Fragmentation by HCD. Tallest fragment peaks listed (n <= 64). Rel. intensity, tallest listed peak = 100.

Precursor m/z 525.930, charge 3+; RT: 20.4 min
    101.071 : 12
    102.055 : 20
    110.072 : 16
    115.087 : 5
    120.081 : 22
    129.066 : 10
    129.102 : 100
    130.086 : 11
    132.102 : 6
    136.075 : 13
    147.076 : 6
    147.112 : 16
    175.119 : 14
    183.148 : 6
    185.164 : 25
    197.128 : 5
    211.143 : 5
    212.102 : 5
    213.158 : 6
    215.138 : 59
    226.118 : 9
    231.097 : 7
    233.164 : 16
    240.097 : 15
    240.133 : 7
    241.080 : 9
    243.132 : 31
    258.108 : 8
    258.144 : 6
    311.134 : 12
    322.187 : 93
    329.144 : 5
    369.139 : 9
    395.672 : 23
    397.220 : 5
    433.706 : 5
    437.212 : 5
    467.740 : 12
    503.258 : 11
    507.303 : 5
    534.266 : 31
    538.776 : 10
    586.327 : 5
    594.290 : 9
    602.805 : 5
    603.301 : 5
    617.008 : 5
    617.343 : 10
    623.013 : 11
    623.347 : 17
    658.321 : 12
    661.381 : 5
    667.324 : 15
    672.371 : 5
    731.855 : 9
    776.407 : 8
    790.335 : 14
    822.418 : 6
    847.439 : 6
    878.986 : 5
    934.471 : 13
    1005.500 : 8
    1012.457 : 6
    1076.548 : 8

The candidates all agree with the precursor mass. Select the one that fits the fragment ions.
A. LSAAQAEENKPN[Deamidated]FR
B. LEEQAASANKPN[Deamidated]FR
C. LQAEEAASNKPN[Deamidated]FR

B
Matched b and y ions stand at 6 for A, 16 for B and 10 for C.

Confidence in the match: firm
Peaks accounted for: {"322.19": "y2", "215.14": "a2", "534.27": "y4", "243.13": "b2", "120.08": "imm(F)", "102.06": "imm(E)", "240.10": "internal EQ-H2O", "667.32": "y12(2+)", "175.12": "y1", "934.47": "y8", "311.13": "internal EQA-H2O", "101.07": "imm(Q)", "658.32": "y12-H2O(2+)", "467.74": "y8(2+)", "503.26": "y9(2+)", "538.78": "y10(2+)", "594.29": "y11-NH3(2+)", "731.86": "y13(2+)", "1076.55": "y10", "776.41": "y6", "258.11": "internal EQ", "1005.50": "y9", "847.44": "y7", "603.30": "y11(2+)+i", "329.14": "internal EQA", "602.81": "y11(2+)", "437.21": "y3"}